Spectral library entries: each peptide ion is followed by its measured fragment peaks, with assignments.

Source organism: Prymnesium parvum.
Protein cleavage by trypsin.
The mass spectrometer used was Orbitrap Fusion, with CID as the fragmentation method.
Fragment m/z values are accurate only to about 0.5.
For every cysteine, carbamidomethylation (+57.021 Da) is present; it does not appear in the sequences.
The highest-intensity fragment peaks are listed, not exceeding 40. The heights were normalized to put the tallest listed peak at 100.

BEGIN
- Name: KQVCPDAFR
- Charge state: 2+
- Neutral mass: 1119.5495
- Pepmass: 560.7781
m/z  intensidad %  asignación
175.16  9  y1
239.19  10  b2-H2O
240.08  13  b2-NH3
251.16  7
257.19  10  b2
303.23  7  y5 2+
304.20  9  y2-H2O
310.21  23
322.26  7  y2
339.21  7  b3-NH3
342.22  8
356.27  13  b3
371.15  18
386.17  7
393.26  43  y3
414.14  11
480.79  7
487.70  48
496.70  14  y8 2+
500.24  11
516.31  12  b4
524.18  8
528.19  9
532.16  11
542.36  49
543.32  63
551.23  40
551.78  67  precursor-H2O 2+
552.25  55
605.36  50  y5
617.23  8
728.34  48  b6
765.38  59  y6
778.41  8
849.46  13
850.47  7
864.39  100  y7
946.53  7  b8
975.42  13  y8-NH3
992.50  66  y8
END
Certainty: confident, 99%

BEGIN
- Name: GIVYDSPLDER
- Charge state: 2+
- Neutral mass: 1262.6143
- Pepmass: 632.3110
m/z  intensidad %  asignación
225.27  10
270.17  39  b3
304.22  27  y2
328.07  7
378.24  7
405.23  10  a4
419.16  9  y3
433.20  18  b4
466.21  7
472.31  27
477.25  10
533.24  8
538.25  7  y9-H2O 2+
547.28  65  y9 2+
548.24  46
571.45  10
611.56  8
613.86  18
614.35  22
615.28  12
615.76  8
620.18  11
622.83  45
623.38  67  precursor-H2O 2+
680.45  8
690.36  8
690.84  14
716.37  54  y6
721.33  8
748.33  10
786.32  7
791.40  7
808.46  10
809.30  8
819.35  7
831.40  57  y7
960.37  8  b9
994.49  100  y8
1020.57  10
1093.55  12  y9
END
Certainty: confident, 99%